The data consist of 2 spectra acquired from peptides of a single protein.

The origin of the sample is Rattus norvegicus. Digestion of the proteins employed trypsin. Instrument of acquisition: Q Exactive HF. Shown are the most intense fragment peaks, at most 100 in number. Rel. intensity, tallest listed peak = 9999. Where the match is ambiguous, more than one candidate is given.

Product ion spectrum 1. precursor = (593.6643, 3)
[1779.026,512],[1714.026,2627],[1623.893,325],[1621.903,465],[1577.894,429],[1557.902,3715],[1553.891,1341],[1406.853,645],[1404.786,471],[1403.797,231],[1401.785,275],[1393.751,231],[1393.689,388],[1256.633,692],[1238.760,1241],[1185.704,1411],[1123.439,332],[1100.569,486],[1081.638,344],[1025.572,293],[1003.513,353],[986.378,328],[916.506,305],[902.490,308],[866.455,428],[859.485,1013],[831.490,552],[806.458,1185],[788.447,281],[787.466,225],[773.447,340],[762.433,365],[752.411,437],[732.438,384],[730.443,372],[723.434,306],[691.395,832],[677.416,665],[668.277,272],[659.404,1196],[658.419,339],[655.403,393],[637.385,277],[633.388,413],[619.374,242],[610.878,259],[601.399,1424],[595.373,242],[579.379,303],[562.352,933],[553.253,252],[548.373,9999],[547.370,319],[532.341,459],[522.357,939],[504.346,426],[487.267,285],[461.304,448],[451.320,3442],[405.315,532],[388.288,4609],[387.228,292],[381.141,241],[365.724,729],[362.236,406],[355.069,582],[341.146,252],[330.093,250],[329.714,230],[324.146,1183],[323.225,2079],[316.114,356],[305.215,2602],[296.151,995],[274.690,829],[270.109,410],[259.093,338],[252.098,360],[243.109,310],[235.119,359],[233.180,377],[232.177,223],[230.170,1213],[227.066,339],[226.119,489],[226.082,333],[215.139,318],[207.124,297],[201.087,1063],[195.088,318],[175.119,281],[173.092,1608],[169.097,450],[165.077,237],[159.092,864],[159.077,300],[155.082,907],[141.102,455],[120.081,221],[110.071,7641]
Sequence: AEDGPAK(tmtpro)EEPK(tmtpro)
Confidence: 99%
Fragment assignments: a2 at 173.092; b2 at 201.087; internal GPA at 226.119; internal DGP at 270.109; y2²⁺ at 274.690; whole tag at 305.215; b3 at 316.114; internal DGPA at 341.146; y1 at 451.320; b7²⁺ at 487.267; y2 at 548.373; internal PAK(tmtpro) at 601.399; y5-H2O²⁺ at 610.878; internal AK(tmtpro)E at 633.388; y6²⁺ at 655.403; internal GPAK(tmtpro) at 658.419; y3-H2O at 659.404; y3 at 677.416; internal K(tmtpro)EE at 691.395; y8-H2O²⁺ at 723.434; internal PAK(tmtpro)E at 730.443; y8²⁺ at 732.438; internal AK(tmtpro)EE at 762.433; y4-H2O at 788.447; y4 at 806.458; internal PAK(tmtpro)EE at 859.485; y5 at 1238.760; y7 at 1406.853

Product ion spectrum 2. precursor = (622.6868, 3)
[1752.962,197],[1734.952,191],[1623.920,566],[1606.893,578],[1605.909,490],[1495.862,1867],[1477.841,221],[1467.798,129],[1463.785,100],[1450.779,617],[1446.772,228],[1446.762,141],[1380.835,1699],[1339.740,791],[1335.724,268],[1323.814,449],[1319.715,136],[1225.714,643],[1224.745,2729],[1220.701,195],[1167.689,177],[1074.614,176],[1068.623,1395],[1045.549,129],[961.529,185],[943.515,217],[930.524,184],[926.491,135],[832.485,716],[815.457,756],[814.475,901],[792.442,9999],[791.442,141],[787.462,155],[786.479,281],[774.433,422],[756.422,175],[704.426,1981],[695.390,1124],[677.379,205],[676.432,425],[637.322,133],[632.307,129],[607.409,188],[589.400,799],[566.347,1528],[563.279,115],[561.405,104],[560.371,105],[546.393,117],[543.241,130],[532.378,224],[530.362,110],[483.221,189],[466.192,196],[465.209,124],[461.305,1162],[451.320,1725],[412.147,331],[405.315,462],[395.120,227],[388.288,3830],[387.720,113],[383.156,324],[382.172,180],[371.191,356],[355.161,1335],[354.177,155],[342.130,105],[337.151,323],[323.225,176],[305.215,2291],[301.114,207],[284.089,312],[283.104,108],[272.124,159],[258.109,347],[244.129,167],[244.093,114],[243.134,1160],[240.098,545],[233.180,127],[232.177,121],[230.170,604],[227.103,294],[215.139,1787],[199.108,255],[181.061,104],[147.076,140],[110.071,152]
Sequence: IEQDGVK(tmtpro)PEDK(tmtpro)
Confidence: 99%
Fragment assignments: internal PE-CO at 199.108; a2 at 215.139; internal PE at 227.103; internal EQ-H2O at 240.098; b2 at 243.134; internal QD at 244.093; internal EQ at 258.109; internal DGV at 272.124; internal QDG at 301.114; whole tag at 305.215; internal PED at 342.130; b3 at 371.191; y4-H2O²⁺ at 387.720; y1 at 451.320; internal K(tmtpro)P at 530.362; internal VK(tmtpro) at 532.378; b5 at 543.241; y2 at 566.347; internal GVK(tmtpro) at 589.400; y3-H2O at 677.379; y3 at 695.390; internal DGVK(tmtpro) at 704.426; y4-H2O at 774.433; y4 at 792.442; b7 at 1074.614; y5 at 1224.745; y6 at 1323.814; y7 at 1380.835; y8-H2O at 1477.841; y8 at 1495.862; y9-H2O at 1605.909; y9-NH3 at 1606.893; y9 at 1623.920; y10-H2O at 1734.952; y10 at 1752.962

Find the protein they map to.
Neuromodulin (Gap43, P07936).

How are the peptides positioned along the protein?
IEQDGVKPEDK (20-30), AEDGPAKEEPK (147-157).

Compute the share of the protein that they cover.
Residue count: 22 covered of 226 total (10%).